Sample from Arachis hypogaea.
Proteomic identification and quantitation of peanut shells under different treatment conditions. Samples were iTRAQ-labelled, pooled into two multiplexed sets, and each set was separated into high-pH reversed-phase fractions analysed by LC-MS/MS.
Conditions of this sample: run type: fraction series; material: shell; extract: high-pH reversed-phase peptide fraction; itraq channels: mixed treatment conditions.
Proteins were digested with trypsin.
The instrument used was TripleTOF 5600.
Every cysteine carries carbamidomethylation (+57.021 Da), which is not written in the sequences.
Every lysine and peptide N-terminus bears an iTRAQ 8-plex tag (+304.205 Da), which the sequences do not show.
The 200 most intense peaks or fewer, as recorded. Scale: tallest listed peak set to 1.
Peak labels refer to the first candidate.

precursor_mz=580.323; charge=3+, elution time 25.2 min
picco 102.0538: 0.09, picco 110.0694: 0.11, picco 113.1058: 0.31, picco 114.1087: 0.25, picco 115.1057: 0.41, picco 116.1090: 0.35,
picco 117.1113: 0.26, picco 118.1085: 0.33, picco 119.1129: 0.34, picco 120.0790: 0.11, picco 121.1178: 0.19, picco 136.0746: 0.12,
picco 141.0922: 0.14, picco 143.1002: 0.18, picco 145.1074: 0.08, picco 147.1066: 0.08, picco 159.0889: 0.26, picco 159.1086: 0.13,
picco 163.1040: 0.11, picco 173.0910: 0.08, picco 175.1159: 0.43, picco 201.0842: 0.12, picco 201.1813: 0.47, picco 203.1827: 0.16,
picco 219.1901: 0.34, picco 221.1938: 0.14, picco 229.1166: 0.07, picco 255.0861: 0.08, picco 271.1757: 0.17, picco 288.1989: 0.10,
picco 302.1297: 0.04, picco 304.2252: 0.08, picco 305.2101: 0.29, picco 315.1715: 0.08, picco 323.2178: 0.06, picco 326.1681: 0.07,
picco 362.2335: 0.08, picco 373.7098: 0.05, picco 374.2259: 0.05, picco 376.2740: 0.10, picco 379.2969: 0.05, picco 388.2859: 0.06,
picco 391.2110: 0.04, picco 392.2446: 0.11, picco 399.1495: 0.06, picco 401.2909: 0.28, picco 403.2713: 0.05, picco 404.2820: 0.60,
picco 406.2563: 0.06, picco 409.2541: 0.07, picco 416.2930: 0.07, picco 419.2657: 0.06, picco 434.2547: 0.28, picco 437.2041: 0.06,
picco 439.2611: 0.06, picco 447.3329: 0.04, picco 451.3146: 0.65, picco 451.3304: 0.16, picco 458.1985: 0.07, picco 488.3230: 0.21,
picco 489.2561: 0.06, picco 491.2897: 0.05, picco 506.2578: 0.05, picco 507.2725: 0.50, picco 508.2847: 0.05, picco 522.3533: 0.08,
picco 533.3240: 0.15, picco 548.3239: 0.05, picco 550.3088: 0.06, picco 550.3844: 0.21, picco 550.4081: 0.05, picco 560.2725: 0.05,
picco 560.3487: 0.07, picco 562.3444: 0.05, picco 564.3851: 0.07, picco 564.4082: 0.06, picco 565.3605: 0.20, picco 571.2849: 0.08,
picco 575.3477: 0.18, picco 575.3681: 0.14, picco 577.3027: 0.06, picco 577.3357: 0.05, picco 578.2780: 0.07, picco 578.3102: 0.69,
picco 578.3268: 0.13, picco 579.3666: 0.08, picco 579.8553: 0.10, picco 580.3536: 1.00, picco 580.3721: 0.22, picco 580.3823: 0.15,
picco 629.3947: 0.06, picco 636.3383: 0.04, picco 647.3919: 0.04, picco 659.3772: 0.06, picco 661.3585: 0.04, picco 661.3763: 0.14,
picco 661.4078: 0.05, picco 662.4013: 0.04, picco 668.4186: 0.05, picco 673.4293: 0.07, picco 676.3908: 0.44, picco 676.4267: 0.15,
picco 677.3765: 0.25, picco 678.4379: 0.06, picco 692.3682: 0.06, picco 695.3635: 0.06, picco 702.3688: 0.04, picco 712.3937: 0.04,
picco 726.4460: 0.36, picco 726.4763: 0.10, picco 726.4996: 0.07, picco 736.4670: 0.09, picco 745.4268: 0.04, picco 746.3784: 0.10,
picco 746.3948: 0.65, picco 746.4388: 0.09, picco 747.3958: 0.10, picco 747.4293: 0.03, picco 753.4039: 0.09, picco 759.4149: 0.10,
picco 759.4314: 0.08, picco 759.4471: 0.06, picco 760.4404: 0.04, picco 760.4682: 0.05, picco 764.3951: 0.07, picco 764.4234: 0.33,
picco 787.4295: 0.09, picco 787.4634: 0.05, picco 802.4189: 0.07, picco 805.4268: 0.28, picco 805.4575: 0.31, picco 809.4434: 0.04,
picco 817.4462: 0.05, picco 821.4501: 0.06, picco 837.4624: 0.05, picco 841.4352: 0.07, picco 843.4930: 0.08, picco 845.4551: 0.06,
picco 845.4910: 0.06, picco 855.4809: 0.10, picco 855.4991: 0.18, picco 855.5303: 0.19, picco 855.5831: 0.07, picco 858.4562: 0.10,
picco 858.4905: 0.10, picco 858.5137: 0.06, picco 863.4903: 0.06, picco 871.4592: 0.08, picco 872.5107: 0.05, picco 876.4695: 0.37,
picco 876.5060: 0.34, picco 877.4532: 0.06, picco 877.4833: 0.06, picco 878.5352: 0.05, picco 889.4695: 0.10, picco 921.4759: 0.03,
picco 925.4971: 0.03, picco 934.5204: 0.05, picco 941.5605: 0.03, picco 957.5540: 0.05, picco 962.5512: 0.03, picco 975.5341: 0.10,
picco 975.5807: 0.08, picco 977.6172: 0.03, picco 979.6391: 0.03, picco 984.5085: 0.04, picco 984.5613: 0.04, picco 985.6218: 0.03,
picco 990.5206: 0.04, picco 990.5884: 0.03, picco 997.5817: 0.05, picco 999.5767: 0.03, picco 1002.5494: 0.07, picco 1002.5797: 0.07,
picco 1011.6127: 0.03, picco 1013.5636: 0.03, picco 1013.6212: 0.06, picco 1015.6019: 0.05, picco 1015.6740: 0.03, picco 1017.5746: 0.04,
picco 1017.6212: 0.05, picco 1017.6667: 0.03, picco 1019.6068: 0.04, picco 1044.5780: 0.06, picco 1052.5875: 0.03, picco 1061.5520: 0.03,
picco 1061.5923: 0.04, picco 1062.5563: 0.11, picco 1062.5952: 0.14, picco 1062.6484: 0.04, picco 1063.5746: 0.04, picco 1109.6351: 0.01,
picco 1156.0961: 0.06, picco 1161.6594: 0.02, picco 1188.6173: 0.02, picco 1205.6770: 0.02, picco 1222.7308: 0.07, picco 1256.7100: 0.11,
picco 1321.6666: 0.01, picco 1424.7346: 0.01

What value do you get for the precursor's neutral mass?
From (m/z − 1.00728) × 3 we get 1737.947 Da.

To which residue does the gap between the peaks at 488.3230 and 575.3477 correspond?
Difference 87.0247, in line with serine (S) (residue mass 87.0320).

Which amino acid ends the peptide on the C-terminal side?
Arginine, R.

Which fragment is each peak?
y1 +R = 175.1159; y2 +L = 288.1989; y3 +I = 401.2909; y4 +S = 488.3230; y5 +S = 575.3477; y6 +T = 676.3908; y7 +E = 805.4268; y8 +A = 876.4695; y9 +V = 975.5341; y10 +S = 1062.5952; y11 +V = 1161.6594; b1 +S = 392.2446; b2 +D = 507.2725; b3 +A = 578.3102; b4 +V = 677.3765; b5 +S = 764.3951; b6 +V = 863.4903; b7 +A = 934.5204; b8 +E = 1063.5746; y2-NH3 = 271.1757; y7-H2O = 787.4295; y8-H2O = 858.4562; y10-H2O = 1044.5780; b2-H2O = 489.2561; b4-H2O = 659.3772; b5-H2O = 746.3948; b6-H2O = 845.4551; a3 = 550.3088; E immonium = 102.0538; tag ion = 305.2101; reporter ion = 113.1058; reporter ion = 114.1087; reporter ion = 115.1057; reporter ion = 116.1090; reporter ion = 117.1113; reporter ion = 118.1085; reporter ion = 119.1129; reporter ion = 121.1178; b5-H2O 13C = 747.3958

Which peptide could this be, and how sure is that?
SDAVSVAETSSILR 99%